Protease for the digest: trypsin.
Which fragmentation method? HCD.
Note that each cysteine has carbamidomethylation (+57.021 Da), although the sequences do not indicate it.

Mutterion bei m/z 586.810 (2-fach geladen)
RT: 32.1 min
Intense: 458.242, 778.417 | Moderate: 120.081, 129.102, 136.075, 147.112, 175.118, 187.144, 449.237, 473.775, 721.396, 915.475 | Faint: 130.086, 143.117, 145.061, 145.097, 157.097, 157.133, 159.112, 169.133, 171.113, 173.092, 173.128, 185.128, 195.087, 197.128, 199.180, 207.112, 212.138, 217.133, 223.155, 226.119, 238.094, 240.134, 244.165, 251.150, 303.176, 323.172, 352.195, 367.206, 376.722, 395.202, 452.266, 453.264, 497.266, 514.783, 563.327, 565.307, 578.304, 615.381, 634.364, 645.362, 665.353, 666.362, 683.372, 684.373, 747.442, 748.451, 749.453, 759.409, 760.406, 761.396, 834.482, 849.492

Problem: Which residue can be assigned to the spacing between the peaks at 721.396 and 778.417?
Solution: The gap amounts to 57.021; the matching residue is glycine (G) at residue mass 57.021.

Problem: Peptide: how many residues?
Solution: Peptide length = 10 residues.

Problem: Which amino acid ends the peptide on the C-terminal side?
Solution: R (arginine).

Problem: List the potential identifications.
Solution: [Carbamyl]-TLHGSALFQR [99%]

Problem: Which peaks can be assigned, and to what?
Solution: 778.417 y7, 458.242 y8^2+, 915.475 y8, 120.081 F immonium, 175.118 y1, 721.396 y6, 449.237 y8-H2O^2+, 195.087 int(HG), 251.150 int(LH), 634.364 y5, 395.202 b3, 352.195 y6-H2O^2+, 367.206 a3, 514.783 y9^2+, 223.155 int(LH-CO), 240.134 b2-H2O, 157.133 int(AL-CO), 761.396 y7-NH3, 563.327 y4, 760.406 y7-H2O, 185.128 int(AL), 145.061 b1, 303.176 y2

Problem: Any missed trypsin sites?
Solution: No site was missed.